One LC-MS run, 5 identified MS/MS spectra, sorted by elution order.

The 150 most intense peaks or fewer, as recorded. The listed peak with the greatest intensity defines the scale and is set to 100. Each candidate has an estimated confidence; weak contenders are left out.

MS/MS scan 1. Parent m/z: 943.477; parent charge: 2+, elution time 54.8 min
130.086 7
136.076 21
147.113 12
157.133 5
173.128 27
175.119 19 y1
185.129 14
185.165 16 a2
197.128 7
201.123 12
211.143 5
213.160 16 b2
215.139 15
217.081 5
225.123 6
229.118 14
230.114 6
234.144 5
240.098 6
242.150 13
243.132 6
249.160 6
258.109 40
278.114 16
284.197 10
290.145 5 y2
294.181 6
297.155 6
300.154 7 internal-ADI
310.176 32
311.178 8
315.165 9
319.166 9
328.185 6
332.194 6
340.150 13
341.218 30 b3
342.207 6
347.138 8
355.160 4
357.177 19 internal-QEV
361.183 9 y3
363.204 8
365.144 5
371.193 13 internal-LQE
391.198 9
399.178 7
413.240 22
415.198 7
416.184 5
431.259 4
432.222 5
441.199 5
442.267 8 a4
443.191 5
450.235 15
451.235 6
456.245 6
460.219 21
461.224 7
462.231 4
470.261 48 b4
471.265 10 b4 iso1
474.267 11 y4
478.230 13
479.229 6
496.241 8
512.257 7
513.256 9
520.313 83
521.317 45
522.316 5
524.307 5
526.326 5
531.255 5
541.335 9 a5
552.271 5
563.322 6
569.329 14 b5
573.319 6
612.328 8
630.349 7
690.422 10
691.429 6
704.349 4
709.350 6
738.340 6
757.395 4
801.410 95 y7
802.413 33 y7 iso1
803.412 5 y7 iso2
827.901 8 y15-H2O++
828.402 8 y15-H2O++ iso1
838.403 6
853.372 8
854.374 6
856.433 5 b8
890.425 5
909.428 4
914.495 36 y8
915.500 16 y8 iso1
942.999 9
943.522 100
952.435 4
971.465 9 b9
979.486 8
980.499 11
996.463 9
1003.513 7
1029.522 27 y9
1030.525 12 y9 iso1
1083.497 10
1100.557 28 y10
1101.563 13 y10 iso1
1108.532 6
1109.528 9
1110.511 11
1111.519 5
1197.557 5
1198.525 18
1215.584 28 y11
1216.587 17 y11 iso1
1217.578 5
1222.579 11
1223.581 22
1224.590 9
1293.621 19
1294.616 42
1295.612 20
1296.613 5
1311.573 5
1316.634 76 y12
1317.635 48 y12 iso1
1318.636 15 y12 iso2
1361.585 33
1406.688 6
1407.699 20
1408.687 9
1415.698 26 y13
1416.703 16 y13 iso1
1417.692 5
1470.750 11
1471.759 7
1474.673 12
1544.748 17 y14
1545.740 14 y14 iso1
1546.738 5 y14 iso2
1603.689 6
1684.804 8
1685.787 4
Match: VLQEVTDADIPTELADR with an M+1 precursor (prob. 0.90)

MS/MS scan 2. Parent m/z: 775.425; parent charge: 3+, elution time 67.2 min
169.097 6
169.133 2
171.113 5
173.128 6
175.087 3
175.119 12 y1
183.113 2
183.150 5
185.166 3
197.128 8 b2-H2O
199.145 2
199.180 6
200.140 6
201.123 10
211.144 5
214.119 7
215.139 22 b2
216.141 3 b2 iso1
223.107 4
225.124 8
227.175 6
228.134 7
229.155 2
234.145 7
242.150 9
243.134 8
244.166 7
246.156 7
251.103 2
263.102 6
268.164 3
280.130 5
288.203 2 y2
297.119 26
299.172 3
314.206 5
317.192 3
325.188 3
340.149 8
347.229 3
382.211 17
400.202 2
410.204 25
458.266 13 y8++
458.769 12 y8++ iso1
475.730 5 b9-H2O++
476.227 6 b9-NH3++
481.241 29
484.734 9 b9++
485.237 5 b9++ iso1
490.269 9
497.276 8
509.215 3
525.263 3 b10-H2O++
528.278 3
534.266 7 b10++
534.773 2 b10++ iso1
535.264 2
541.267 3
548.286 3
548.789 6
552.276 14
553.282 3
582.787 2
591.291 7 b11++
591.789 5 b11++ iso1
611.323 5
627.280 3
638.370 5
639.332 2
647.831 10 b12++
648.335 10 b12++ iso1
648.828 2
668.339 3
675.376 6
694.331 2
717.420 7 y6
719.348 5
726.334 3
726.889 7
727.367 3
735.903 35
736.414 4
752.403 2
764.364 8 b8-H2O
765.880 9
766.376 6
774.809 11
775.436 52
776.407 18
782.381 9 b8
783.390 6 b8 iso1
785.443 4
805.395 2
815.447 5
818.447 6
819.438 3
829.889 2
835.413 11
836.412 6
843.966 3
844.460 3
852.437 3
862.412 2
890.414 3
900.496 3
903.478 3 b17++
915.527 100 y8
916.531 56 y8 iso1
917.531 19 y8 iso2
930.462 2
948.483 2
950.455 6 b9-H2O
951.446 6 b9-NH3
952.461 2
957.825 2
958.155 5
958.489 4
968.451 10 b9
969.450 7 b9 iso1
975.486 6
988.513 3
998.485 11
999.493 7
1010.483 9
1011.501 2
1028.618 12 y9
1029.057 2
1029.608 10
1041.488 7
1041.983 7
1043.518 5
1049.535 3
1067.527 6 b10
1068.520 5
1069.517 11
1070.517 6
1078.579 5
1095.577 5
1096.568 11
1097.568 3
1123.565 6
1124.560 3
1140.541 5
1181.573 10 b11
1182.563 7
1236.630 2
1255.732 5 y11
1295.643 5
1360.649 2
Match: TLHNSGATWVNLLPTSLQTLR with an M+2 precursor (prob. 0.99)

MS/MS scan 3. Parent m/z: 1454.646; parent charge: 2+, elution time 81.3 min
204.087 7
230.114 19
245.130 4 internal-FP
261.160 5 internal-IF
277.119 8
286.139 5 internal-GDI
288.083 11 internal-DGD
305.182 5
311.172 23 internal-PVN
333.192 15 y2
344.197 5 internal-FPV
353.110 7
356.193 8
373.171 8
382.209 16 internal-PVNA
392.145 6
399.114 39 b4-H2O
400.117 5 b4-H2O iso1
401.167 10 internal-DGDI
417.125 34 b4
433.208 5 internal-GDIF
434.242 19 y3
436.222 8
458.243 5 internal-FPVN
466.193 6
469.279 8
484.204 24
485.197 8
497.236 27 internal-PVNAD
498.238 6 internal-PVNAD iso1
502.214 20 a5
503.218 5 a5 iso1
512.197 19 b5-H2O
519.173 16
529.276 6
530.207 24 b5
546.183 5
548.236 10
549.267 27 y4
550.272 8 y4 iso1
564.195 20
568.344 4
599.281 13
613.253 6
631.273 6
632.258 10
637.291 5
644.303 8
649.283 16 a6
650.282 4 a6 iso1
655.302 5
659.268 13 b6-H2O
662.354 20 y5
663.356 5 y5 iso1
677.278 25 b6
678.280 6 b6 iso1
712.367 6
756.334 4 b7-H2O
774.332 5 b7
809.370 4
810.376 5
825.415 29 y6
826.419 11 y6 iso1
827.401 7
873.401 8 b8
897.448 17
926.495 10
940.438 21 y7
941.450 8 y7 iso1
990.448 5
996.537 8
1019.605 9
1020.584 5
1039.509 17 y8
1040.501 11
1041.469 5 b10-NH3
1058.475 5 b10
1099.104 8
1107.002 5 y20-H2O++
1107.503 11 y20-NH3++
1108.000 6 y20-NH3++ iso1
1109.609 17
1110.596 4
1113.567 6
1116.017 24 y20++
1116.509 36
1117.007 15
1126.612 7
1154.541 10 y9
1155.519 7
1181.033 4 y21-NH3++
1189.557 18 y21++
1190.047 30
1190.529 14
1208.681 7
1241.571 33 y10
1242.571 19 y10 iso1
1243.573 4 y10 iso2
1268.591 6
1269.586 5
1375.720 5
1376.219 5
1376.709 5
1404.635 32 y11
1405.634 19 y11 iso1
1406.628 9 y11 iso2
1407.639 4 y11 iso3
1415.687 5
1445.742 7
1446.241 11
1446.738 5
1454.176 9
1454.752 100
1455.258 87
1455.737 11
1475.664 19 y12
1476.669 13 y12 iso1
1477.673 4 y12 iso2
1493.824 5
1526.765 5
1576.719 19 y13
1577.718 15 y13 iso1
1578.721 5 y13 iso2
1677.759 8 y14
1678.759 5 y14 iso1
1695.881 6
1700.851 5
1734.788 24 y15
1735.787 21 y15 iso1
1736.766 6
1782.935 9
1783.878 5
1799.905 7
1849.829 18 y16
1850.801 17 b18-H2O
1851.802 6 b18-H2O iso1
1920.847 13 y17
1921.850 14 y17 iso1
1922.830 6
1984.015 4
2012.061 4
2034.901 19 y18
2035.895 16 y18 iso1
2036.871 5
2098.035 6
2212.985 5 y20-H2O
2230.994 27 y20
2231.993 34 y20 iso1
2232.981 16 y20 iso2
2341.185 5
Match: EDGDIFPVNADGTTAYSDVDYLDTWK with an M+1 precursor (prob. 0.99)

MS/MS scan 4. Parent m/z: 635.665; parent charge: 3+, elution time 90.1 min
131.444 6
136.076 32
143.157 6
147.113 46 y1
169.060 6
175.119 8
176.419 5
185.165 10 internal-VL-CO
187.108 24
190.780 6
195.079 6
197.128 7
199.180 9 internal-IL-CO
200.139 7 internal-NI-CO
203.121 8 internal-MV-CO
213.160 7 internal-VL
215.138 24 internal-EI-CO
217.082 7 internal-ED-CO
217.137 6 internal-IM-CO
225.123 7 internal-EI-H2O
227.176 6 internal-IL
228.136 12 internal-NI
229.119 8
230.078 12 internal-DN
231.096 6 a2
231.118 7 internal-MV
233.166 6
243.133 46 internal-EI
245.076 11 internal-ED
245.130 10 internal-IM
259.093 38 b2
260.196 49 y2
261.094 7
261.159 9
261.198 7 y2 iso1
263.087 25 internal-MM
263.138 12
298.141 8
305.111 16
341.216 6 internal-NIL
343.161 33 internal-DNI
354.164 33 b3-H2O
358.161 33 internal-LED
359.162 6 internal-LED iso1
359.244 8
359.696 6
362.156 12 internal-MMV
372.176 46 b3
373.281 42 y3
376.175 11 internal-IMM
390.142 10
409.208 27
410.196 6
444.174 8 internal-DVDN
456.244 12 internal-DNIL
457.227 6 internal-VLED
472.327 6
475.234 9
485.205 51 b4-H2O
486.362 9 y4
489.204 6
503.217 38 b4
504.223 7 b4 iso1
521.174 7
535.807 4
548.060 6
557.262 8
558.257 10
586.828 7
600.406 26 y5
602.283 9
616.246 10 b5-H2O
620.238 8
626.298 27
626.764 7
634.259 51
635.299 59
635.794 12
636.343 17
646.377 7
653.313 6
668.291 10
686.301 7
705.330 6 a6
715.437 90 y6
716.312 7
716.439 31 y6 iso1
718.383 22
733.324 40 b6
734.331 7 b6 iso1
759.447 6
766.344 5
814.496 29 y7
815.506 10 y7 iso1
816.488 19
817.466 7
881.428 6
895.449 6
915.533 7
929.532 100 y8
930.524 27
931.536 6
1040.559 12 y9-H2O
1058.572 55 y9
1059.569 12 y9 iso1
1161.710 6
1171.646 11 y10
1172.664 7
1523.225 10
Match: EEIMMVLEDVDNILLK with an M+1 precursor (prob. 0.99)

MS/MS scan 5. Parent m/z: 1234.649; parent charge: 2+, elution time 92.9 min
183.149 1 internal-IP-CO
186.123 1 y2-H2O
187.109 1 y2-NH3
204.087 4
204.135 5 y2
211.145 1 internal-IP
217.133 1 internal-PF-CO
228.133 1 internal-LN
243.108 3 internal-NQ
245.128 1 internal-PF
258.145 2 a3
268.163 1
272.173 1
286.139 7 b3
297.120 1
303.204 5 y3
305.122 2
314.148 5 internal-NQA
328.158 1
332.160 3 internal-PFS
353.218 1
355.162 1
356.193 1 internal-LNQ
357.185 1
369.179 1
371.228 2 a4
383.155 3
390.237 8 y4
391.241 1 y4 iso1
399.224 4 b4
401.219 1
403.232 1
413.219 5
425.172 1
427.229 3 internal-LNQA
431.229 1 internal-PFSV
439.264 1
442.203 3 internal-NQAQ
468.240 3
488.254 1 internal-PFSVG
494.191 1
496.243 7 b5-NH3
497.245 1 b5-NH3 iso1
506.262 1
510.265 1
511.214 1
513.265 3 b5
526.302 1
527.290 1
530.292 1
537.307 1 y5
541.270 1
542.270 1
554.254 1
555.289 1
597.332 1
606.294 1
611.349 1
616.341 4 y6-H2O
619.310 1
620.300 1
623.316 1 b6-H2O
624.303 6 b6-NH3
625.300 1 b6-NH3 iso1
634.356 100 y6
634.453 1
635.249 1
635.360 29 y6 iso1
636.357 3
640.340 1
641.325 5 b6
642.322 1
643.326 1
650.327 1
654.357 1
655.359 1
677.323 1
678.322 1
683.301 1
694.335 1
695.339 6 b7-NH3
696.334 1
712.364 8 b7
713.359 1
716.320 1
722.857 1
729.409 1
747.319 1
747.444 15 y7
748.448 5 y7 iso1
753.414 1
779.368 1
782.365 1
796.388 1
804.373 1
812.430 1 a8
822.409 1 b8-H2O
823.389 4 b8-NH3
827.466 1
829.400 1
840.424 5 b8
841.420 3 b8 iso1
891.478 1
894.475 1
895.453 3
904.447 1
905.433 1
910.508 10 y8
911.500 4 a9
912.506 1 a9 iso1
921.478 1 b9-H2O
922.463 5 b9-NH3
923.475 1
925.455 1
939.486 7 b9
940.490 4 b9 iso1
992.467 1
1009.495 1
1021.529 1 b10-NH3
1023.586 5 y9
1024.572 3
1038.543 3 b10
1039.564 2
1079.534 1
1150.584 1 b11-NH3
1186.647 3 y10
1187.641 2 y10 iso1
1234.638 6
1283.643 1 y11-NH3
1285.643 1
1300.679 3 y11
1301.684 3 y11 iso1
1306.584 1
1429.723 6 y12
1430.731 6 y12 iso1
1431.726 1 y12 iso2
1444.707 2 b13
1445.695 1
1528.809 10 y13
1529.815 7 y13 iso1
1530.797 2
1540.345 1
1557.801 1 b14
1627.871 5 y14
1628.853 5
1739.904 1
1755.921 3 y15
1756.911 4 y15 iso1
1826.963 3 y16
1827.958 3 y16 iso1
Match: N[Deamidated]GILNQAQVVENYLYIPFSVGK with an M+1 precursor (prob. 0.90)

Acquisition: Sampled organism(s): Psylliodes chrysocephalus. Conditions of this sample: material: whole body, adult females (pool of 4). Cleavage enzyme: trypsin. Fragmentation was carried out by HCD, with Q Exactive as the instrument.